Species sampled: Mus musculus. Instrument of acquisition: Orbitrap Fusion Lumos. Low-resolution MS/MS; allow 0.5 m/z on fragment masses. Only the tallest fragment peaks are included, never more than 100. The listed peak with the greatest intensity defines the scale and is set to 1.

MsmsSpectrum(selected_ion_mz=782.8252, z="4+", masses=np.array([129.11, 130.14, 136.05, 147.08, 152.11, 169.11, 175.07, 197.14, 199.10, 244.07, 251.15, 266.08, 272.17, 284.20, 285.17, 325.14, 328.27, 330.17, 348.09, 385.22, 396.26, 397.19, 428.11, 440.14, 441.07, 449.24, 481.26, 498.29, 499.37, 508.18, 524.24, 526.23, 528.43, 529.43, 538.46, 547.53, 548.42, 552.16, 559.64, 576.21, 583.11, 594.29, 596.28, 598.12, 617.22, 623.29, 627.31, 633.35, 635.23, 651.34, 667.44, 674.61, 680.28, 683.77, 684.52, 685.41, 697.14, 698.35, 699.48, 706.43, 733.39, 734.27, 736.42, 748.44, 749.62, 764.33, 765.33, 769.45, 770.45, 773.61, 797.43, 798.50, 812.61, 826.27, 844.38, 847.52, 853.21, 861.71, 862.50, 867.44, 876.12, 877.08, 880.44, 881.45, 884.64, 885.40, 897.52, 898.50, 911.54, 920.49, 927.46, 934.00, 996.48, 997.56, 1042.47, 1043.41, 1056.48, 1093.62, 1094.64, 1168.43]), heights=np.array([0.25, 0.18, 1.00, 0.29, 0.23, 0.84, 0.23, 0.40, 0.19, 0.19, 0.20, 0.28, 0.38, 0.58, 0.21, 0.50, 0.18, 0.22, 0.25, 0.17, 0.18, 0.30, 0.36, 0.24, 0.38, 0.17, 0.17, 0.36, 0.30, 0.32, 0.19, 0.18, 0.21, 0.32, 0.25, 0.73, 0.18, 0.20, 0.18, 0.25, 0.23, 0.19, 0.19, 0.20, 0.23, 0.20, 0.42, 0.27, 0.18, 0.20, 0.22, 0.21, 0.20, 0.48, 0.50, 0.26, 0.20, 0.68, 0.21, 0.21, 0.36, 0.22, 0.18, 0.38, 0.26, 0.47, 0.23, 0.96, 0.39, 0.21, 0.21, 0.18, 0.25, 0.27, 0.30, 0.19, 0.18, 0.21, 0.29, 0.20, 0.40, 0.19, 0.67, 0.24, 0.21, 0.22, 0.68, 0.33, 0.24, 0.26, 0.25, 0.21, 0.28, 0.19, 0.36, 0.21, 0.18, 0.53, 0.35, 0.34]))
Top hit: TPEEHGLYDGST[Phospho]DEES[Phospho]GAPVQAAETLHK - 55% / TPEEHGLYDGS[Phospho]TDEES[Phospho]GAPVQAAETLHK - 40%
Too few site-determining ions to place the modification firmly.
Protein's organism: Mus musculus
Measured neutral mass: 3127.272 Da
Assignments (best match): 147.08 is y1; 284.20 is y2; 397.19 is y3; 498.29 is y4; 627.31 is y5; 698.35 is y6; 769.45 is y7; 385.22 is y7(2+); 897.52 is y8; 449.24 is y8(2+); 996.48 is y9; 1093.62 is y10; 547.53 is y10(2+); 199.10 is b2; 594.29 is b5; 651.34 is b6; 764.33 is b7; 927.46 is b8; 1042.47 is b9; 684.52 is b12(2+); 129.11 is y1-H2O; 481.26 is y4-NH3; 576.21 is b5-H2O; 797.43 is b14-H2O(2+); 934.00 is b17-H3PO4(2+); 623.29 is a6; 736.42 is a7; 136.05 is imm. Y; 699.48 is y6 M+1; 765.33 is b7 M+1; 770.45 is y7 M+1; 898.50 is y8 M+1; 997.56 is y9 M+1; 1043.41 is b9 M+1; 1094.64 is y10 M+1